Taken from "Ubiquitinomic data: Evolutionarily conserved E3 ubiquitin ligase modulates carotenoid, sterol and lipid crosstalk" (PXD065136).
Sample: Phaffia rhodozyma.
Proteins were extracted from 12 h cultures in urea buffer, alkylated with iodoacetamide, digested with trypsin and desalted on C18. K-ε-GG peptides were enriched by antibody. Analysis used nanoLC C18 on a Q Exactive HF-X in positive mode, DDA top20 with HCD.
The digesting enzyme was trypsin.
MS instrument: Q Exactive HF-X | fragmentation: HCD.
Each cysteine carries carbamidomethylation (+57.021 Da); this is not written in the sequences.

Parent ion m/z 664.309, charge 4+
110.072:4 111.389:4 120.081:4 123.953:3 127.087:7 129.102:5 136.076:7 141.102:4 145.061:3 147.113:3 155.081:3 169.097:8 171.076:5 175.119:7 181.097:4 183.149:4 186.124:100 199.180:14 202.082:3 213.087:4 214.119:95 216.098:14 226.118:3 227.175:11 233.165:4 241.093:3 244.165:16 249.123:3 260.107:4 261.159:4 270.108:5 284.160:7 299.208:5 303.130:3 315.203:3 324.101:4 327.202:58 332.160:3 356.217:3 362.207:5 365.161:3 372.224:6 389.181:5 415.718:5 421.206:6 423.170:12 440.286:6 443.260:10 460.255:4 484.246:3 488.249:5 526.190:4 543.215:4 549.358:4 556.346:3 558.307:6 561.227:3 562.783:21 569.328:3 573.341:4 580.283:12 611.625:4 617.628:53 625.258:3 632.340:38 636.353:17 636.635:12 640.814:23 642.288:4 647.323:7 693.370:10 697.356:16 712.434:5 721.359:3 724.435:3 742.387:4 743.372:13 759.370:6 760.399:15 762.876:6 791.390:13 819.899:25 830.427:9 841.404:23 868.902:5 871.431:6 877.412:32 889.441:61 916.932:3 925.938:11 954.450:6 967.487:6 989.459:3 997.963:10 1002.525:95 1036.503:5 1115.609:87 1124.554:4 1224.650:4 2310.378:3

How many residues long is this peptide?
The peptide is 26 residues long.

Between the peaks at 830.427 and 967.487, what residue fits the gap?
The gap amounts to 137.060; the matching residue is histidine (H) at residue mass 137.059.

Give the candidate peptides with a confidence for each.
TNSNGSVSGPN[Deamidated]GGMLGQQHHLGSFNR
Conf.: almost certain

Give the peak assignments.
175.12 [y1], 580.28 [y5], 693.37 [y6], 830.43 [y7], 415.72 [y7++], 967.49 [y8], 484.25 [y8++], 640.81 [y11++], 697.36 [y12++], 762.88 [y13++], 791.39 [y14++], 819.90 [y15++], 877.41 [y16++], 925.94 [y17++], 617.63 [y17+++], 954.45 [y18++], 636.64 [y18+++], 997.96 [y19++], 216.10 [b2], 303.13 [b3], 561.23 [b6], 868.90 [y16-NH3++], 916.93 [y17-H2O++], 989.46 [y19-NH3++], 543.22 [b6-H2O], 642.29 [b7-H2O], 270.11 [internal GPN[Deamidated]], 110.07 [immonium H], 120.08 [immonium F]

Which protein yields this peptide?
Eukaryotic translation initiation factor 2A (A0A0F7SQ93), residues 483 to 508.

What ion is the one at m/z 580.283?
m/z 580.283 is due to y5, that is, the last 5 residues (GSFNR), charge 1+.

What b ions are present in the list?
b2, b3 and b6.

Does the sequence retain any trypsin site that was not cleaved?
Count: 0.